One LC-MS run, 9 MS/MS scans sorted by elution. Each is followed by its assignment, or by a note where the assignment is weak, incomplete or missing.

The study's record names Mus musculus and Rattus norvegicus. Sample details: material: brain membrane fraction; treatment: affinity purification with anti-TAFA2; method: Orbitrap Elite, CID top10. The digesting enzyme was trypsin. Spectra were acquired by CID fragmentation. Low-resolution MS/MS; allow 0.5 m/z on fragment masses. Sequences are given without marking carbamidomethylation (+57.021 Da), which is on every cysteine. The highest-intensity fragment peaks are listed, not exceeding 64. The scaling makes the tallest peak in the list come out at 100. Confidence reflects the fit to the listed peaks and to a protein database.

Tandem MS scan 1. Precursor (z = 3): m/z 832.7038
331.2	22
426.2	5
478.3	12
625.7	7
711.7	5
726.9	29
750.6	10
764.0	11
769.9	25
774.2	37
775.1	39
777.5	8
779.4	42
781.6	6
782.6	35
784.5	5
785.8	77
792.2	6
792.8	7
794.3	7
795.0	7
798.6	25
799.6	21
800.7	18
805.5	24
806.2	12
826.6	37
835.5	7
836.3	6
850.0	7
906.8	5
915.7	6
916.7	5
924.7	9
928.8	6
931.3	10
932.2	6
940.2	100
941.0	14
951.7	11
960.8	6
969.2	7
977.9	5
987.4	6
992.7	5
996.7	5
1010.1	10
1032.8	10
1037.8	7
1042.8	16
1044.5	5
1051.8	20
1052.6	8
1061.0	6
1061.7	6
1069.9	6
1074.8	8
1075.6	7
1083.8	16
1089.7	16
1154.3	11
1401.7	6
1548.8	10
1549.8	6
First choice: (ac)-M(ox)EGGGKPNSASNSRDDGNSVFPSK (secure, 99%)
Chemical formula: C100H158N32O41S
Intensity explained: 38%
Backbone bonds with an ion: 11 of 23
From protein: Potassium/sodium hyperpolarization-activated cyclic nucleotide-gated channel 1 (Hcn1, O88704)
Protein positions: 1-24
Fragment ions: 331.2 is y3+, 478.3 is y4+, 711.7 is y13++, 726.9 is y22+++, 769.9 is y23+++, 774.2 is b15++, 826.6 is prec-H2O+++, 835.5 is y8+, 940.2 is y18++, 951.7 is b19-H2O++, 987.4 is b10+, 1010.1 is b20++, 1032.8 is y20++, 1061.0 is y21++, 1083.8 is b21++, 1089.7 is y22++, 1154.3 is y23++

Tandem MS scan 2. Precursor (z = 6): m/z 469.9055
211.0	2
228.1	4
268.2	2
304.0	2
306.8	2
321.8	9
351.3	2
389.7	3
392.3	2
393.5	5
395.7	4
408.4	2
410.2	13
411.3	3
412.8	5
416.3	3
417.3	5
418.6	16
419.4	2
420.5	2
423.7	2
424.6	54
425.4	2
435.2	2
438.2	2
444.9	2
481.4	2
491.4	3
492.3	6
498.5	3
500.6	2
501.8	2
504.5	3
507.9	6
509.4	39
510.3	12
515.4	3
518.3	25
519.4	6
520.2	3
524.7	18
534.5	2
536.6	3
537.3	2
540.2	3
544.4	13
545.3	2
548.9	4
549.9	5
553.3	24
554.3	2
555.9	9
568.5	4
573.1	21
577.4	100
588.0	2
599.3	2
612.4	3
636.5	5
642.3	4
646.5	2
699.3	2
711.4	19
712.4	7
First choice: KIPAVPNGTAAHGEAEPHGGHSGPELQR (secure, 99%)
Chemical formula: C120H188N40O39
Intensity explained: 20%
Backbone bonds with an ion: 5 of 27
From protein: Sodium-driven chloride bicarbonate exchanger (Slc4a10, Q5DTL9)
Protein positions: 451-478
Fragment ions: 321.8 is y5++, 410.2 is b4+, 411.3 is b4+ 13C, 416.3 is y3+, 509.4 is b5+, 510.3 is b5+ 13C, 553.3 is y16+++, 642.3 is y5+

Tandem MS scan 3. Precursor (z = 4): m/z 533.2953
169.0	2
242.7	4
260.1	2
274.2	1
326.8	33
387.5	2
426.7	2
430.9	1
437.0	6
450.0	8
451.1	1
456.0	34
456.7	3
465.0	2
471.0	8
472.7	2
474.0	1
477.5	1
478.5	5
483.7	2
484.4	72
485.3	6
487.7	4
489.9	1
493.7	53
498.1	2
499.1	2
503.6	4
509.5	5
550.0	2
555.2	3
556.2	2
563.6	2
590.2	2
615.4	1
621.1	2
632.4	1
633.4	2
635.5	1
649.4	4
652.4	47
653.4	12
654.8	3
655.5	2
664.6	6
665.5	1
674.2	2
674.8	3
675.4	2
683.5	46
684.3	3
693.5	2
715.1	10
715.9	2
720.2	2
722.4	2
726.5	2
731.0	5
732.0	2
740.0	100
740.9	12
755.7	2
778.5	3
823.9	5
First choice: LNRTAVTEFILLGFAPDPR (probable, 90%)
Chemical formula: C98H156N26O27
Intensity explained: 25%
Backbone bonds with an ion: 6 of 18
From protein: Olfactory receptor family 13 subfamily P member 9 (Or13p9, F1M060)
Protein positions: 4-22
Fragment ions: 484.4 is y4+, 493.7 is y9++, 550.0 is y10++, 555.2 is y5+, 655.5 is b6+, 715.1 is b13++

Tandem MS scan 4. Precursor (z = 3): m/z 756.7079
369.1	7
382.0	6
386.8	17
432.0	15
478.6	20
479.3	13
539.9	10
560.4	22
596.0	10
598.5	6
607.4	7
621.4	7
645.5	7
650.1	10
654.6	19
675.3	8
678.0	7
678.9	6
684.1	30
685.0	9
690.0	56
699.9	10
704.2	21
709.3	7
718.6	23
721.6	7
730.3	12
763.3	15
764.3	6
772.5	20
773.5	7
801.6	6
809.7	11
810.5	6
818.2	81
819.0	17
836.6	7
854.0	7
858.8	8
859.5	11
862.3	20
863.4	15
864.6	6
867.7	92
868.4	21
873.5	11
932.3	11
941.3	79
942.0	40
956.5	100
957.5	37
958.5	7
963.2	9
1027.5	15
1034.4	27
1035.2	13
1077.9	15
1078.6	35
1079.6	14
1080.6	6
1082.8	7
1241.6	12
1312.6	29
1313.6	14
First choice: DRACFLVTDYAPSPDGSIRK (secure, 99%)
Chemical formula: C98H154N28O32S
Intensity explained: 39%
Backbone bonds with an ion: 10 of 19
Fragment ions: 386.8 is y7++, 432.0 is b7++, 539.9 is b9++, 560.4 is y5+, 596.0 is y11++, 621.4 is b10++, 675.3 is y6+, 704.2 is y13++, 718.6 is y19+++, 763.3 is b6+, 764.3 is b6+ 13C, 772.5 is y7+, 773.5 is y7+ 13C, 859.5 is y8+, 862.3 is b7+, 956.5 is y9+, 957.5 is y9+ 13C, 1027.5 is y10+, 1078.6 is b9+, 1079.6 is b9+ 13C, 1241.6 is b10+, 1312.6 is b11+, 1313.6 is b11+ 13C

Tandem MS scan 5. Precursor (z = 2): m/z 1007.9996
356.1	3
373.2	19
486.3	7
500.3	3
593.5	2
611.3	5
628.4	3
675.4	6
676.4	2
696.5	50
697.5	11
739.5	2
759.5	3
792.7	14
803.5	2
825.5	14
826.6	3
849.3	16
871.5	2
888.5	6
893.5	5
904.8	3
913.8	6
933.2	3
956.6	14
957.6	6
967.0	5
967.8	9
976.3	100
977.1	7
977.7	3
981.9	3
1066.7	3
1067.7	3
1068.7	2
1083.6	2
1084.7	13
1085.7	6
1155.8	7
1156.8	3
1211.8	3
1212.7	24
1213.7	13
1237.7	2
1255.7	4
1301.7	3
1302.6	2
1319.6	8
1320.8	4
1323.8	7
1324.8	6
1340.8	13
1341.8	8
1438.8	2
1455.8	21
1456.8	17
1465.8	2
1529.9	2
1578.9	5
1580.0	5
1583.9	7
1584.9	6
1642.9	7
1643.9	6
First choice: (ac)-M(ox)EIKDQGAQMEPLLPTR (secure, 99%)
Chemical formula: C85H143N23O29S2
Intensity explained: 64%
Backbone bonds with an ion: 12 of 16
Fragment ions: 373.2 is y3+, 486.3 is y4+, 675.4 is b5+, 676.4 is b5+ 13C, 696.5 is y6+, 697.5 is y6+ 13C, 792.7 is y14++, 803.5 is b6+, 825.5 is y7+, 826.6 is y7+ 13C, 849.3 is y15++, 956.6 is y8+, 957.6 is y8+ 13C, 1066.7 is y9-H2O+, 1067.7 is y9-NH3+, 1068.7 is y9-NH3+ 13C, 1084.7 is y9+, 1085.7 is y9+ 13C, 1155.8 is y10+, 1156.8 is y10+ 13C, 1212.7 is y11+, 1213.7 is y11+ 13C, 1301.7 is b11-H2O+, 1319.6 is b11+, 1323.8 is y12-NH3+, 1324.8 is y12-NH3+ 13C, 1340.8 is y12+, 1341.8 is y12+ 13C, 1438.8 is y13-NH3+, 1455.8 is y13+, 1456.8 is y13+ 13C, 1529.9 is b13+, 1583.9 is y14+, 1584.9 is y14+ 13C, 1642.9 is b14+, 1643.9 is b14+ 13C

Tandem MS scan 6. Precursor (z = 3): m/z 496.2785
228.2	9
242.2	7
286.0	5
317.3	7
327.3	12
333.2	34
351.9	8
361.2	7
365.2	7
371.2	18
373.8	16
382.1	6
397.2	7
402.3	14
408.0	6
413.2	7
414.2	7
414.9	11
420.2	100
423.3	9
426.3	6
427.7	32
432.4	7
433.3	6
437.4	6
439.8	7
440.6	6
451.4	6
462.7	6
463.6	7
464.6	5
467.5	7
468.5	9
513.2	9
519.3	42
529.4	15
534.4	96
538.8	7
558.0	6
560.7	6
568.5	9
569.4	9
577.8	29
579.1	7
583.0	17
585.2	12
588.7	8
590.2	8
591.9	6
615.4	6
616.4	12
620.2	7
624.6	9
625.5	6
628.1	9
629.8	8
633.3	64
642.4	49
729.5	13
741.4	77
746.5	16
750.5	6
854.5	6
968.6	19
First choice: TQDALIVLNVSGTR (secure, 99%)
Chemical formula: C63H111N19O22
Intensity explained: 67%
Backbone bonds with an ion: 7 of 13
Fragment ions: 327.3 is b3-H2O+, 333.2 is y3+, 371.2 is b7++, 373.8 is y7++, 402.3 is y4-H2O+, 420.2 is y4+, 423.3 is y8++, 427.7 is b8++, 519.3 is y5+, 529.4 is b5+, 534.4 is b10++, 577.8 is b11++, 615.4 is y6-H2O+, 616.4 is y6-NH3+, 633.3 is y6+, 642.4 is b6+, 741.4 is b7+, 746.5 is y7+, 854.5 is b8+, 968.6 is b9+

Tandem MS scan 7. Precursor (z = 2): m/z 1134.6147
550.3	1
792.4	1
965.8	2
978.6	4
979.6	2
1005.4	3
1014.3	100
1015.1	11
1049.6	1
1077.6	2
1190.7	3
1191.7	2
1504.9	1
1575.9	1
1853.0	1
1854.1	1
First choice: KIPPGAEASNILVGELEFLDR (probable, 90%)
Chemical formula: C102H166N26O32
Intensity explained: 87%
Backbone bonds with an ion: 9 of 20
Fragment ions: 550.3 is y4+, 792.4 is y6+, 965.8 is y18++, 978.6 is y8+, 979.6 is y8+ 13C, 1014.3 is y19++, 1077.6 is y9+, 1190.7 is y10+, 1191.7 is b12+, 1504.9 is y13+, 1575.9 is y14+

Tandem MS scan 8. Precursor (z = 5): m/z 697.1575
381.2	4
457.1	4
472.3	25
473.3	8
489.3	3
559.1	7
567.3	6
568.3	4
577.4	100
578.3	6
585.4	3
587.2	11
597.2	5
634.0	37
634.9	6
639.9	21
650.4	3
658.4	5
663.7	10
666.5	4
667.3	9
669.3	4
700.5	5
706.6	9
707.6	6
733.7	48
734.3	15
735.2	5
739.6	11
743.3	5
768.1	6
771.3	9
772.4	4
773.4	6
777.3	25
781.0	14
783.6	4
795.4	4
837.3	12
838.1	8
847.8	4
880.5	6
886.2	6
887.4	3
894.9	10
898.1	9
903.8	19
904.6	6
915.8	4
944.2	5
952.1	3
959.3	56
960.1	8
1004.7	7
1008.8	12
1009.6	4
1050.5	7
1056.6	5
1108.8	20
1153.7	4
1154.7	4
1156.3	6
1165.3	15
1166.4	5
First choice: AKDRNDLVSGIDEFLDQVTVLPPGEWDPSIR (secure, 99%)
Chemical formula: C154H241N41O51
Intensity explained: 61%
Backbone bonds with an ion: 12 of 30
Fragment ions: 472.3 is y4+, 473.3 is y4+ 13C, 567.3 is b5-H2O+, 577.4 is y10++, 587.2 is y5+, 639.9 is b17+++, 706.6 is b19+++, 733.7 is y13++, 739.6 is b20+++, 773.4 is y6+, 777.3 is b21+++, 781.0 is b14++, 795.4 is b7-H2O+, 837.3 is b15++, 894.9 is b16++, 903.8 is b25+++, 959.3 is y8+, 1008.8 is b18++, 1108.8 is b20++, 1165.3 is b21++

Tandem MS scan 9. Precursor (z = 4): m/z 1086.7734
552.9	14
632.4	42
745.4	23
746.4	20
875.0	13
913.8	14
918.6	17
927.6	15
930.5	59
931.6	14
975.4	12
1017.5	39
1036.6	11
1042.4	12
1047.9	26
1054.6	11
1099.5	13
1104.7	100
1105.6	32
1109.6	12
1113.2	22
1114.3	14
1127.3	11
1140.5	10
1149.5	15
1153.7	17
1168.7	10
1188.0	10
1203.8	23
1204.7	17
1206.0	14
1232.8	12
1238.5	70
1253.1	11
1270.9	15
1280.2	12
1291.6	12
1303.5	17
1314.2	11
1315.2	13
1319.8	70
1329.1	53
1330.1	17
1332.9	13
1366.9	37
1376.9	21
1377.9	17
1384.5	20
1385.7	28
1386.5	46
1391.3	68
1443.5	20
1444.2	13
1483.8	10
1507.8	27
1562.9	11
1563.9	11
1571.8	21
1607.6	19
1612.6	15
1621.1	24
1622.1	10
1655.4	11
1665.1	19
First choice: SCILNGTVLLDMHANTIEEIADM(ox)VLDQQVSSGQLNEDVR (favoured, 80%); else SCILNGTVLLDM(ox)HANTIEEIADMVLDQQVSSGQLNEDVR (outside chance, 5%); else SCILNGTVLLDM(ox)HANTLEEIADMVLDQQVSSGQLNEDVR (outside chance, 5%)
Fragment ions (first sequence): 552.9 is y10++, 632.4 is y5+, 745.4 is y6+, 927.6 is b17++, 930.5 is y8+, 931.6 is y8+ 13C, 1017.5 is y9+, 1054.6 is b10-NH3+, 1104.7 is y10+, 1105.6 is y10+ 13C, 1113.2 is b20++, 1168.7 is b11-H2O+, 1203.8 is y11+, 1204.7 is y11+ 13C, 1206.0 is b22++, 1329.1 is b24++, 1376.9 is b25-H2O++, 1385.7 is b25++, 1443.5 is b26++, 1621.1 is b29++, 1655.4 is b30-H2O++